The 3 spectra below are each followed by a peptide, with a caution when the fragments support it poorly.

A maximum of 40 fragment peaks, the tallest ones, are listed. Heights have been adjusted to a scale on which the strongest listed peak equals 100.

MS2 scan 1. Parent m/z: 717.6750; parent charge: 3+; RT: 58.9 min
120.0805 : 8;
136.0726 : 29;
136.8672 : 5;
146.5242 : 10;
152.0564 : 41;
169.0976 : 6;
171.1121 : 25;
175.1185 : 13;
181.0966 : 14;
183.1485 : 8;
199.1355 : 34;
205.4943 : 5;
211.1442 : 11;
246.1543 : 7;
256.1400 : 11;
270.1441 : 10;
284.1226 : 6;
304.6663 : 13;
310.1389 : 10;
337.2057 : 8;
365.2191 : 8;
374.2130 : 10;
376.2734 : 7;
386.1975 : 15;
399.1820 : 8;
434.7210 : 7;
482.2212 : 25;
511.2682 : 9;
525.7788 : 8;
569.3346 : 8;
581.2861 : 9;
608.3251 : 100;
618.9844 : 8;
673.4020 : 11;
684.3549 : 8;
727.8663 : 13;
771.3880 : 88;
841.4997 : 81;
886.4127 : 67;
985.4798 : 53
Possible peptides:
* PTEATVSLS(ph)SLVDYPHQAR	moderate, 65%
* PTEATVSLSS(ph)LVDYPHQAR	very weak, 20%
* PTEATVS(ph)LSSLVDYPHQAR	very weak, 10%
The fragments leave the site open.
Source protein: Rho GTPase-activating protein 45 (ARHGAP45, Q92619)
Location: 943-961
Observed mass: 2150.003 Da
Peak annotations, assuming the first: 171.11: a2, 175.12: y1, 181.10: b2-H2O, 246.15: y2, 256.14: y4^2+, 304.67: y5^2+, 310.14: b3-H2O, 374.21: y3, 386.20: y6^2+, 399.18: b4, 482.22: b5-H2O, 511.27: y4, 581.29: b6-H2O, 608.33: y5, 684.35: y12-H3PO4^2+, 727.87: y13-H3PO4^2+, 771.39: y6, 886.41: y7, 985.48: y8

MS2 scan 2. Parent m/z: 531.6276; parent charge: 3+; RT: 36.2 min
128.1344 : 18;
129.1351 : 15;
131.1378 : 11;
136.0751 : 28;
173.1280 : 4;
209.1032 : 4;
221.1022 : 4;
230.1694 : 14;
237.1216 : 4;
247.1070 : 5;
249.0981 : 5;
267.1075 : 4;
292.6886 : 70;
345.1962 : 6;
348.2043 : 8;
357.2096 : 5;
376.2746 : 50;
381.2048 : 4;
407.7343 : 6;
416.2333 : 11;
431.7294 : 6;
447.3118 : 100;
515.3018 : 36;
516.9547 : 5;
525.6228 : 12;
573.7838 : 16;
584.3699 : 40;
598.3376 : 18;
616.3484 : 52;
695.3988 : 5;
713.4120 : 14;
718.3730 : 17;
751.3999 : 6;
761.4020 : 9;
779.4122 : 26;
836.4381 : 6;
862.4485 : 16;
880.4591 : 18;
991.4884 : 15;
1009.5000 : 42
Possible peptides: no peptide assigned
Observed mass: 1591.861 Da

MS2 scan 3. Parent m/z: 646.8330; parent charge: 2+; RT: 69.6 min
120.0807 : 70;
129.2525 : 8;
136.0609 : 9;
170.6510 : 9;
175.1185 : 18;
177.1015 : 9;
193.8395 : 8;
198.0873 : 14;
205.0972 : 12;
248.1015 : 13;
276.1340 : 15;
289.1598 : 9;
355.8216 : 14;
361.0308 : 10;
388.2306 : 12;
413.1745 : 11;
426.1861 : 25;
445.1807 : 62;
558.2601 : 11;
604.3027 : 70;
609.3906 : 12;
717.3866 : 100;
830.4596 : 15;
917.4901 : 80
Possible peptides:
* FQKQ(deam)ALEASNR	moderate, 80%
* FQ(deam)KQALEASNR	very weak, 5%
The fragments leave the site open.
Source protein: Desmoplakin (DSP, P15924)
Location: 1787-1797
Observed mass: 1291.651 Da
Peak annotations, assuming the first: 120.08: Imm-F, 175.12: y1, 276.13: b2, 289.16: y2, 558.26: y5-H2O, 604.30: b5, 717.39: b6, 917.49: b8

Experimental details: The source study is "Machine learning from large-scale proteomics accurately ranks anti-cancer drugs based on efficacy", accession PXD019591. Sample origin: Homo sapiens. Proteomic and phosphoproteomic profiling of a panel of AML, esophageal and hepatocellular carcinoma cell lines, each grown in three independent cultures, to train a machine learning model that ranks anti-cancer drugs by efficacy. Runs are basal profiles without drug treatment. Experimental condition: material: cancer cell line. Cleaved with trypsin. The instrument was Q Exactive Plus.